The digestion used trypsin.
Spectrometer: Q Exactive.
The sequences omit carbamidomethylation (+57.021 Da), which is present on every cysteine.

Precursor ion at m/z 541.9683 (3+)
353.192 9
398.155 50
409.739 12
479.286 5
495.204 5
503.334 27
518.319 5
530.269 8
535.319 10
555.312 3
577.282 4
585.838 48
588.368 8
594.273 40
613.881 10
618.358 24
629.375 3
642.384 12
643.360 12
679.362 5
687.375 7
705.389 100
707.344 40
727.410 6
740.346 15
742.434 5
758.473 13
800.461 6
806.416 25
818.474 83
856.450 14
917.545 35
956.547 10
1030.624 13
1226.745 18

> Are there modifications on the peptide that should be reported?
Yes, the peptide bears acetylation on the N-terminus and oxidation on M1.

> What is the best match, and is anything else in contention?
1. (ac)-M(ox)HAPVLVLSDSLKR [0.99]

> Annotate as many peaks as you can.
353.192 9 y_6(2+)
398.155 50 b_3
409.739 12 y_7(2+)
479.286 5 ?
495.204 5 b_4
503.334 27 y_4
518.319 5 ?
530.269 8 b_5-CH4SO
535.319 10 ?
555.312 3 ?
577.282 4 ?
585.838 48 ?
588.368 8 ?
594.273 40 b_5
613.881 10 y_11(2+)
618.358 24 y_5
629.375 3 ?
642.384 12 ?
643.360 12 b_6-CH4SO
679.362 5 a_6
687.375 7 y_6-H2O
705.389 100 y_6
707.344 40 b_6
727.410 6 ?
740.346 15 ?
742.434 5 ?
758.473 13 ?
800.461 6 y_7-H2O
806.416 25 b_7
818.474 83 y_7
856.450 14 ?
917.545 35 y_8
956.547 10 ?
1030.624 13 y_9
1226.745 18 y_11

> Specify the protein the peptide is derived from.
T-complex protein 1 subunit gamma (CCT3, Q84WV1), residues 1 to 14 (not unique: other genes encoding it, 1).

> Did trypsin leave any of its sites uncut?
1, located after K13.

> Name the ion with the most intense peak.
The ion y_6 accounts for m/z 705.389: the last 6 residues (SDSLKR), charge 1+.

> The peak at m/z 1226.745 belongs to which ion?
Ion y_11 is the peak at m/z 1226.745: the last 11 residues (PVLVLSDSLKR), charge 1+.